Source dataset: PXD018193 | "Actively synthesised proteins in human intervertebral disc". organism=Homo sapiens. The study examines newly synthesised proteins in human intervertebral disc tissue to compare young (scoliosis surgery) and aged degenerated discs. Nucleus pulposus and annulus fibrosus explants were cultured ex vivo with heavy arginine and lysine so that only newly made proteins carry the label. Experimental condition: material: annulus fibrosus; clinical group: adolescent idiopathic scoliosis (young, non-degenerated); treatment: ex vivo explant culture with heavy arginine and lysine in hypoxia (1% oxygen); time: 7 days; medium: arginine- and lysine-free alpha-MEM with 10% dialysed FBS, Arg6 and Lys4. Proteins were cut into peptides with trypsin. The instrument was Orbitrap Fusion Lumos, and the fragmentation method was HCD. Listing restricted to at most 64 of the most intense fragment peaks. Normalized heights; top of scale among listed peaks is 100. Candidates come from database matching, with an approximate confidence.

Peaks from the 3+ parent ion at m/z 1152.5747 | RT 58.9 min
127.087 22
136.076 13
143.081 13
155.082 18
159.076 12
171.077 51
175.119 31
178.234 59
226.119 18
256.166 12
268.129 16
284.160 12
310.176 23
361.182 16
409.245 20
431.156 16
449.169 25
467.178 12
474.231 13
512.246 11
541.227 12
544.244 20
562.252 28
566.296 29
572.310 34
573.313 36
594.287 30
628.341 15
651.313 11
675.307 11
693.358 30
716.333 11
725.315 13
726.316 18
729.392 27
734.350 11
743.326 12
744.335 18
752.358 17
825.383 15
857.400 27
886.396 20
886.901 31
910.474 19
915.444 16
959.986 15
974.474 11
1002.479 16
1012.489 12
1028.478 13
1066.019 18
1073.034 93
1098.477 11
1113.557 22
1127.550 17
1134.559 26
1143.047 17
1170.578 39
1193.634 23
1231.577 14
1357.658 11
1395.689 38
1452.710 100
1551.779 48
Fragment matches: nothing assigned
Assignment: no reliable match